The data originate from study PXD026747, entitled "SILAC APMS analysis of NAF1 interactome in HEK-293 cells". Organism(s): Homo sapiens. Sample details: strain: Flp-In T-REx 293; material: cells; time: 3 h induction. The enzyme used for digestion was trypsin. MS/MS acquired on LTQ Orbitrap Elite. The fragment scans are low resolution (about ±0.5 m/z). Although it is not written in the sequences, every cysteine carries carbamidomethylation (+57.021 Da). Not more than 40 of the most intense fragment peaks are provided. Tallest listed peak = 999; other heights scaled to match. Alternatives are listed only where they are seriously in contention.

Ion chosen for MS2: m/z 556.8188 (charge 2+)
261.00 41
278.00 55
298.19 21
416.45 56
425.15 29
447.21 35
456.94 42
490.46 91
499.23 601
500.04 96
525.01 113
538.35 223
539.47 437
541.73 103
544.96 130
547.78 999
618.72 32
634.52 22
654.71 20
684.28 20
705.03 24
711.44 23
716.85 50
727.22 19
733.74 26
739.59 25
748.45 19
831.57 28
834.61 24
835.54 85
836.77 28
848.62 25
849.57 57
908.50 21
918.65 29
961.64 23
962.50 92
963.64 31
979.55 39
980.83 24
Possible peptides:
- DR[Label:13C(6)]PTTGNTLK[Label:2H(4)] | 99%
Modified residues: a heavy SILAC label on R2 and a SILAC label on K10
Molecular formula: C39[13C]6H75[2H]4N15O17
Error: -0.0 ppm
Bond coverage: 6 of 9
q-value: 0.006
Protein: Calcium uptake protein 1, mitochondrial (MICU1, Q9BPX6)
Protein's organism: Homo sapiens
Precursor neutral mass: 1111.623 Da
Order not fixed by the main ion series: P3-G6
Assigned peaks:
261.00 41 b2-NH3
278.00 55 b2
298.19 21 none
416.45 56 none
425.15 29 none
447.21 35 none
456.94 42 none
490.46 91 y9-H2O^2
499.23 601 y9^2
500.04 96 none
525.01 113 none
538.35 223 none
539.47 437 none
541.73 103 none
544.96 130 none
547.78 999 parent-H2O^2
618.72 32 none
634.52 22 b6
654.71 20 none
684.28 20 none
705.03 24 none
711.44 23 none
716.85 50 none
727.22 19 none
733.74 26 none
739.59 25 none
748.45 19 b7
831.57 28 b8-H2O
834.61 24 none
835.54 85 y8
836.77 28 none
848.62 25 none
849.57 57 b8
908.50 21 none
918.65 29 none
961.64 23 none
962.50 92 b9
963.64 31 b9 isotope
979.55 39 y9-H2O
980.83 24 none